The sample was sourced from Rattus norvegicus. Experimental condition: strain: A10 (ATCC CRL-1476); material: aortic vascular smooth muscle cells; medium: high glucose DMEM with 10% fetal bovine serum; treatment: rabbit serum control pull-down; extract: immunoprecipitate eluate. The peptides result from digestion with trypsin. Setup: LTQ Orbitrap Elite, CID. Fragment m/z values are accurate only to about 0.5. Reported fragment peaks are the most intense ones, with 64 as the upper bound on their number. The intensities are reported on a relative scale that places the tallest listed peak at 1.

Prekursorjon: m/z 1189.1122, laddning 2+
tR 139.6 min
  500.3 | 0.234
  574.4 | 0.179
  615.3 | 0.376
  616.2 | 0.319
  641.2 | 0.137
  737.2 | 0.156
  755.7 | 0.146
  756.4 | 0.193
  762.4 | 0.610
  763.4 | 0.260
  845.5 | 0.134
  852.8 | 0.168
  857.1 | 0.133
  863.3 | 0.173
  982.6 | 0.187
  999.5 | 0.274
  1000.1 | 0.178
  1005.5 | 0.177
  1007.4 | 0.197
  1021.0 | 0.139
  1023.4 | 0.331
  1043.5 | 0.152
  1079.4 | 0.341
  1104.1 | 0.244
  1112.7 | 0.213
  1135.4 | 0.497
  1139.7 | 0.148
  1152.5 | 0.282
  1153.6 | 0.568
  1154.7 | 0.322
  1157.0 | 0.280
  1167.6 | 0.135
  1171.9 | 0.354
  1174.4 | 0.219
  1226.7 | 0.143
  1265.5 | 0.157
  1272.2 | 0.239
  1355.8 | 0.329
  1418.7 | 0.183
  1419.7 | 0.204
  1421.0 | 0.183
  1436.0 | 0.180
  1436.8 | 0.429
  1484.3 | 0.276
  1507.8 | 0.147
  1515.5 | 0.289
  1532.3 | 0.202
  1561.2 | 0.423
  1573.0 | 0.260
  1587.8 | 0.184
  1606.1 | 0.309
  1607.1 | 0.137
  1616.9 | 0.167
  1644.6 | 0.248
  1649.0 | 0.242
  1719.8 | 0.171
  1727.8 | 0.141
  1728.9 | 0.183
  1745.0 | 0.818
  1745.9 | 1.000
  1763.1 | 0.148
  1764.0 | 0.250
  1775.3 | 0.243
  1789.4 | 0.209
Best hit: [Carbamidomethyl]-SSGVALSIAVGLLEC[Carbamidomethyl]TFPNTGAR (40%)
Observed mass: 2376.210 Da
Peak assignments:
  1745.0 b17-18
  762.4 y7
  615.3 y6
  1023.4 y9
  1152.5 y10
  999.5 b11
  763.4 y7 M+1
  1112.7 b12
  1419.7 y13-17 M+1
  1587.8 y15-18 or a16
  1418.7 y13-17
  1005.5 y9-18
  863.3 y8
  1265.5 y11
  845.5 y8-18